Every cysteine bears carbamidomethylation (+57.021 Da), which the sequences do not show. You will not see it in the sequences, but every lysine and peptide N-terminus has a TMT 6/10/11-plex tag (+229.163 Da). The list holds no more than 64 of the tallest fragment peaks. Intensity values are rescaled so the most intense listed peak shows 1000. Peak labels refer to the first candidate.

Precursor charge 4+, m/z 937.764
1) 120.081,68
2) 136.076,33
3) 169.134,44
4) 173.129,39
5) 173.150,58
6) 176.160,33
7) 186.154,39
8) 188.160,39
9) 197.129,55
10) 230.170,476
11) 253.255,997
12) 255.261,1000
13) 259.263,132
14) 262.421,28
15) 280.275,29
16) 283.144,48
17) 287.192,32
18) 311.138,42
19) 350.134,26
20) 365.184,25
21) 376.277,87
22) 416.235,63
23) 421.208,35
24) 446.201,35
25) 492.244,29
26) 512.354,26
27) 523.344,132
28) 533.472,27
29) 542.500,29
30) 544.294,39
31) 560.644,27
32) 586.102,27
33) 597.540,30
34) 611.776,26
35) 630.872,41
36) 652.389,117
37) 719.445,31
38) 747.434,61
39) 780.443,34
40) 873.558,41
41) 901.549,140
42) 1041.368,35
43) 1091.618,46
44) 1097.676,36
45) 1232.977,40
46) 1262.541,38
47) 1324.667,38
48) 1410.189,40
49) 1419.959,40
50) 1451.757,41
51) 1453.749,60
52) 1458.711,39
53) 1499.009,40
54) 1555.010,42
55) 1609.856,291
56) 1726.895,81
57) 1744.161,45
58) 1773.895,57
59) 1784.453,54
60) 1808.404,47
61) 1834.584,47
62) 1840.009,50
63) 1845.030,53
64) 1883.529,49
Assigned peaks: 376.277 = y1 +K | 523.344 = y2 +F | 652.389 = y3 +E | 780.443 = y4 +Q | 1726.895 = y11 | 287.192 = b1 +G | 416.235 = b2 +E | 544.294 = b3 +Q | 901.549 = b4 +K | 1097.676 = b6 +PV | 630.872 = b7++ +Y | 1609.856 = b10 +FSD | 873.558 = a4 | 350.134 = internal FSD | 120.081 = immonium F | 136.076 = immonium Y | 230.170 = cleaved tag
Peptide candidates:
* GEQKPVYFSDVITVNDDSGTKQEFK | 99%
Backbone bonds with an ion: 12 of 24 | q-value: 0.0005 | Measured neutral mass: 3747.027 Da

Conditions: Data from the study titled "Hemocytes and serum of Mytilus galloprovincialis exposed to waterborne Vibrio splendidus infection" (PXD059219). The sample analysed here came from Mytilus galloprovincialis. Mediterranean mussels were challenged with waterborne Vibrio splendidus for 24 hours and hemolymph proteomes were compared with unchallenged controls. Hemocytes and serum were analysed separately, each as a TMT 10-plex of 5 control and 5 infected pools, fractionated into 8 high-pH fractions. Sample conditions: run type: fraction series; material: hemocytes; tmt mix: 5 control and 5 Vibrio splendidus infected pools; fraction: high pH fraction 6. Enzymatic digestion was performed using trypsin. The instrument was LTQ Orbitrap Elite.